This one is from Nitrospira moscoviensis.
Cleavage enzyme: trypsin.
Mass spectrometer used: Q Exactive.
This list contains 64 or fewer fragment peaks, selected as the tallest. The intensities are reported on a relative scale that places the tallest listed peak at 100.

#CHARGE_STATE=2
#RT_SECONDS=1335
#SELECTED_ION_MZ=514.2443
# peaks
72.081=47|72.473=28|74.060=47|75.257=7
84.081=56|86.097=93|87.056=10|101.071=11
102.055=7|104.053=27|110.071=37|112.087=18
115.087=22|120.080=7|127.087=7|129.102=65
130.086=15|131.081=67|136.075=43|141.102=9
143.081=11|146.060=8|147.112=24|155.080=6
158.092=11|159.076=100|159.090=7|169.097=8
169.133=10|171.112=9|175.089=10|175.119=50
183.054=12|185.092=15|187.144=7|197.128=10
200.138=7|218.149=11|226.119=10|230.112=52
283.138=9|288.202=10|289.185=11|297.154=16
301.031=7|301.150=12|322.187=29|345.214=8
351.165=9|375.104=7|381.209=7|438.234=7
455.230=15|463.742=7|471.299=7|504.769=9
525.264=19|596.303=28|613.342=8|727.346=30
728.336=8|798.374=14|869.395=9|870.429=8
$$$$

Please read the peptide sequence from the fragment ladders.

At charge 2+, a precursor m/z of 514.2443 gives a neutral mass of 1026.474 Da.

y ladder, read from the C-terminal end, beginning with water plus a proton (19.018):
y1 147.112: +128.094 = K
y2 218.149: +71.037 = A
y3 381.209: +163.060 = Y
y4 438.234: +57.025 = G
y5 525.264: +87.030 = S
y6 596.303: +71.039 = A
y7 727.346: +131.043 = M
y8 798.374: +71.028 = A
Interval from the last y ion to the full peptide (MH+): 229.11 = tentatively Q + T, order unknown

With a proton (1.007) as the starting point, the b ladder from the N-terminus reads:
b2 159.076: +158.069 = tentatively A + S, or G + T, order unknown
b3 230.112: +71.036 = A
b4 301.150: +71.038 = A

The steps fix [158.069]AAMASGYAK, where a mass stands for residues that they leave open.

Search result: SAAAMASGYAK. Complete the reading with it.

158.069: SA, 158.069 by calculation
Whole peptide: calculated 1026.480 Da, measured 1026.474.

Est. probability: 0.99
Interpreted peaks: 159.076 b2, 131.081 a2, 129.102 y1-H2O, 84.081 immonium K-NH3, 230.112 b3, 136.075 immonium Y, 727.346 y7, 596.303 y6, 104.053 immonium M, 147.112 y1, 525.264 y5, 130.086 y1-NH3, 798.374 y8, 301.150 b4, 218.149 y2, 283.138 b4-H2O, 438.234 y4, 381.209 y3, 200.138 y2-H2O